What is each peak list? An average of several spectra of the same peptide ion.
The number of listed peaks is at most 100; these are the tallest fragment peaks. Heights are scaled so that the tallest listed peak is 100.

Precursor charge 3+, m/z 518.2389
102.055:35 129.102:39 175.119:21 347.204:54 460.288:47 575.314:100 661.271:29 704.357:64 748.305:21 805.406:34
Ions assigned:
175.119,y1 +R
347.204,y3 +TA
460.288,y4 +L
575.314,y5 +D
704.357,y6 +E
805.406,y7 +T
661.271,b6
748.305,b7 +S
102.055,imm. E
Top hit: M(ox)ERGNGSTEDLTAR, 0.99
Formula: C59H101N21O26S | Monoisotopic mass: 1551.6947 Da | Matched intensity: 91% | Bonds covered: 7 of 13 | Protein: Transcription termination factor Rho (rho, P0AG30) | Taxon: Escherichia coli | Residues the ladder does not order: M1-G6, T12-A13

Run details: The specimen is from Escherichia coli. Fragmentation type: HCD.